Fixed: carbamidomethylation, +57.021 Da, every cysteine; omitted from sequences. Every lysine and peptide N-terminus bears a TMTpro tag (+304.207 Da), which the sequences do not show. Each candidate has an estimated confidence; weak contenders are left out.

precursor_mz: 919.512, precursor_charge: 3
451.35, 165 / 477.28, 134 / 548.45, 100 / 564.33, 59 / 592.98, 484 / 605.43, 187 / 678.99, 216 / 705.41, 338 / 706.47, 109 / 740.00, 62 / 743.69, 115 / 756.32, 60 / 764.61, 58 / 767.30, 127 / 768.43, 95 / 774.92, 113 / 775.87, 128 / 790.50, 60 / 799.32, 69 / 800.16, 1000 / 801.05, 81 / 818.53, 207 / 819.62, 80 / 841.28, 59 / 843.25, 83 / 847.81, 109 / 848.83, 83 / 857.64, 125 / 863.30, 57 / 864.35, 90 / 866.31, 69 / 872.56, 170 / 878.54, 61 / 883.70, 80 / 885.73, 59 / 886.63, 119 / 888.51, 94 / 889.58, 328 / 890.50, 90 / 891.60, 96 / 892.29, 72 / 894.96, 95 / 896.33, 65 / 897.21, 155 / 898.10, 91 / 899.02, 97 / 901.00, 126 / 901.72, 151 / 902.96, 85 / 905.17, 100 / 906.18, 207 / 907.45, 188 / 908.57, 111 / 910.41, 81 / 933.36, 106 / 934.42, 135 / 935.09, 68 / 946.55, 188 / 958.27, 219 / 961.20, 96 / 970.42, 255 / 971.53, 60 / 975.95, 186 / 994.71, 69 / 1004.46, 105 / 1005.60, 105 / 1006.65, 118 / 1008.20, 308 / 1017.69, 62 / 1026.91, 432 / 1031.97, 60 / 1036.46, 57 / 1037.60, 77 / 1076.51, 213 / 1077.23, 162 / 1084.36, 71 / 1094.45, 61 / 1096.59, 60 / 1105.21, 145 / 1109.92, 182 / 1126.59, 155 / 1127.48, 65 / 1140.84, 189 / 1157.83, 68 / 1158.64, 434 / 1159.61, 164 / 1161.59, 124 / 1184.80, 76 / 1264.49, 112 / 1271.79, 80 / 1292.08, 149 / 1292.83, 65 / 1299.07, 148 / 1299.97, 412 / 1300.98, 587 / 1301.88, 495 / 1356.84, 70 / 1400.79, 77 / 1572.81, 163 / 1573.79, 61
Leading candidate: GDLDIAGPN(deam)LEGDFKGPK (confidence 99%)
Mods: deamidation on N9; Monoisotopic mass: 2755.5214 Da; Share of listed intensity explained: 51%; Bonds covered: 16 of 17; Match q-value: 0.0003; Protein match: Neuroblast differentiation-associated protein AHNAK (AHNAK, Q09666); Protein positions: 3431-3448; Protein's organism: Homo sapiens
Peak identities: y1 at 451.35, y2 at 548.45, y3 at 605.43, y4 at 1037.60, y5 at 1184.80, y5 2+ at 592.98, y6 at 1299.97, y7 at 1356.84, y8 2+ at 743.69, y9 2+ at 800.16, y10 2+ at 857.64, y11 2+ at 906.18, y12 2+ at 934.42, y13 2+ at 970.42, y14 2+ at 1026.91, y15 2+ at 1084.36, y16 2+ at 1140.84, b2 at 477.28, b4 at 705.41, b5 at 818.53, b6 at 889.58, b7 at 946.55, b9 at 1158.64, b10 at 1271.79, b11 at 1400.79, b13 at 1572.81, b15 2+ at 1076.51, b16 2+ at 1105.21, y11-H2O 2+ at 897.21, y13-H2O 2+ at 961.20, y14-H2O 2+ at 1017.69, a5 at 790.50, y7 2+ or y14-H2O 3+ at 678.99, b4 13C at 706.47, b5 13C at 819.62, b6 13C at 890.50, b9 13C at 1159.61, b13 13C at 1573.79

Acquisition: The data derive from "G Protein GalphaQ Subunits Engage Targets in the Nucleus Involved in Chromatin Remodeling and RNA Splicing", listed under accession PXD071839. Sample organism: Homo sapiens. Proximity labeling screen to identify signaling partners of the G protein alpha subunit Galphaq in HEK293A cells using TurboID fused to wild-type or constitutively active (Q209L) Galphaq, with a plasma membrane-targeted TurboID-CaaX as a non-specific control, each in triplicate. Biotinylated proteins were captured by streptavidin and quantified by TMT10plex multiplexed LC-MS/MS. Sample conditions: strain: HEK293A; material: cells; extract: streptavidin pulldown of biotinylated proteins; multiplexed conditions: Galphaq(Q209L)-TurboID, Galphaq(wild type)-TurboID, TurboID-CaaX control. Digestion was done with trypsin. How were the spectra acquired? On Orbitrap Fusion, using CID. Fragment tolerance: 0.5 m/z.